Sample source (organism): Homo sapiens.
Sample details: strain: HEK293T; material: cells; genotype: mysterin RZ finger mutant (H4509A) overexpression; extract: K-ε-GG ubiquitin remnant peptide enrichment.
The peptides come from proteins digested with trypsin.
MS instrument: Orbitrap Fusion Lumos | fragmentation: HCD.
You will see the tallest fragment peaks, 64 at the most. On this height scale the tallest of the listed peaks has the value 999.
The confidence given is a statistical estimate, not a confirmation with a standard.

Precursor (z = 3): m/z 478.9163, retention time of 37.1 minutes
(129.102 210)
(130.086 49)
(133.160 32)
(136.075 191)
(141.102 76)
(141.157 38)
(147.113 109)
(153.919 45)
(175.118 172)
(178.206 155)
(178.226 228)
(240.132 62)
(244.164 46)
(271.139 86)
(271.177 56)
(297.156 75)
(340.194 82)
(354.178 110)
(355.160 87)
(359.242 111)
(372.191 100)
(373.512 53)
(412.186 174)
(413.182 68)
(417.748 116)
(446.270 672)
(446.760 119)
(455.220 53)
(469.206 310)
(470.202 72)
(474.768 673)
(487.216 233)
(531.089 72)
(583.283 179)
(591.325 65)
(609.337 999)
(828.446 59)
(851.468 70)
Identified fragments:
175.118: y1
359.242: y3
446.270: y4
609.337: y5
851.468: y6
474.768: y7++
372.191: b2
487.216: b3
271.177: y2-NH3
591.325: y5-H2O
354.178: b2-H2O
355.160: b2-NH3
469.206: b3-H2O
136.075: immonium Y
First choice: EK[GG]DPK[GG]YSALR (very likely)
Modifications: a diglycine remnant of ubiquitin on K2 and a diglycine remnant of ubiquitin on K5 | Monoisotopic mass: 1433.7263 Da | Intensity explained: 63% | Bond coverage: 7 of 9 | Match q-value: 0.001 | From protein: Transmembrane protein 205 (TMEM205, Q6UW68) | Protein's organism: Homo sapiens | Measured neutral mass: 1433.727 Da | Order not fixed by the main ion series: E1-K2, A8-L9